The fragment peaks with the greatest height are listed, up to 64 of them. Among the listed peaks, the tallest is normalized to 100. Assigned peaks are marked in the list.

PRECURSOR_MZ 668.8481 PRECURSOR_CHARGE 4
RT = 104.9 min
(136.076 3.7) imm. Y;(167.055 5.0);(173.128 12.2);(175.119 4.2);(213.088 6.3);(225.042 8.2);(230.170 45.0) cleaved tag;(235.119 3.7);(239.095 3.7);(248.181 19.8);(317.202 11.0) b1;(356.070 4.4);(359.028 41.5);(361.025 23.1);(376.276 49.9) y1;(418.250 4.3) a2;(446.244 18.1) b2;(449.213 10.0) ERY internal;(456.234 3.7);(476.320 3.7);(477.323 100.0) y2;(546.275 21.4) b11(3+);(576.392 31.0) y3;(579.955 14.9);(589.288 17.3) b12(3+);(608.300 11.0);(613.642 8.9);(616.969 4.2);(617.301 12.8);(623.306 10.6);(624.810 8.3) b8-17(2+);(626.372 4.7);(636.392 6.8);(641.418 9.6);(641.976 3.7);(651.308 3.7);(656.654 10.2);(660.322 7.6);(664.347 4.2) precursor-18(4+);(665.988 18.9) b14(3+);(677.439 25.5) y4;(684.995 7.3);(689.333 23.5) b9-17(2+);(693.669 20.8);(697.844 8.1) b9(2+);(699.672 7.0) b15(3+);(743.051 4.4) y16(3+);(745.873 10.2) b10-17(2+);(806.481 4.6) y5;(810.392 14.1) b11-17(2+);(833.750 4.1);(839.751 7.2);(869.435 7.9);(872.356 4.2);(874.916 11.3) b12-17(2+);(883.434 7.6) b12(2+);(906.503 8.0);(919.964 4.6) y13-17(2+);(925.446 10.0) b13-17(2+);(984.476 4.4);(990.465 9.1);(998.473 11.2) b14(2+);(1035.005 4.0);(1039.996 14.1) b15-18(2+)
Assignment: [TMT6plex]-SESRQERYEIEETETVTK[TMT6plex]
Certainty: 99%
Modified residues: a TMT 6/10/11-plex tag on the N-terminus and a TMT 6/10/11-plex tag on K18
Calculated mass: 2671.3706 Da
Precursor mass error: -2.7 ppm
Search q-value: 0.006
Source protein: Caldesmon (CALD1, Q05682)
Residues: 153-170
Organism: Homo sapiens
Residues the ladder does not order: S3-E9, I10-E11

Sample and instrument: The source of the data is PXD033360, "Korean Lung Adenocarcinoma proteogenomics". Material from Homo sapiens was analysed. Conditions of this sample: material: lung tissue; clinical group: never-smoker lung adenocarcinoma without EGFR or ALK alteration; extract: tryptic peptides, high-pH reversed-phase fraction, global proteome; fraction: 7. Digestion was done with trypsin. Acquired on Q Exactive with HCD.